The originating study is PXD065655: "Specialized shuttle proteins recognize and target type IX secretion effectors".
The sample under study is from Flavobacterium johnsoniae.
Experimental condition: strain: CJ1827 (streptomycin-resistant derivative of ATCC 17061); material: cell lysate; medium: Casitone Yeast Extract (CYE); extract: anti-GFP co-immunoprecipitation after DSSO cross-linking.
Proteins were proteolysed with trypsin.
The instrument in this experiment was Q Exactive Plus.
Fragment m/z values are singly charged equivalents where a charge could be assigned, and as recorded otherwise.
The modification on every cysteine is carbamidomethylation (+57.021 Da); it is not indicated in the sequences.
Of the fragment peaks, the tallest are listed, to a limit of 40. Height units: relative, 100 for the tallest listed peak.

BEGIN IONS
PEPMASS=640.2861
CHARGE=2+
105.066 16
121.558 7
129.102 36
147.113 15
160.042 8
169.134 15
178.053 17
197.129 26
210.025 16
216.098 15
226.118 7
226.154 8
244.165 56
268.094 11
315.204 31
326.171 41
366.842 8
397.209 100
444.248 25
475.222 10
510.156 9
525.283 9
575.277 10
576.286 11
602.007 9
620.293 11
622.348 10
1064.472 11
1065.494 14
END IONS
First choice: SQSEDLGDDSVK
Confidence: 90%
Monoisotopic mass: 1278.5576 Da
Precursor error: +0.1 ppm
Share of listed intensity explained: 21%
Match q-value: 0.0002
Species: Flavobacterium johnsoniae
Measured neutral mass: 1278.558 Da
Stretches of unproven order: S1-Q2, S3-L6, G7-V11
Annotation: 129.102 y1-H2O | 147.113 y1 | 216.098 b2 | 315.204 y3-H2O | 620.293 y6 | 1064.472 y10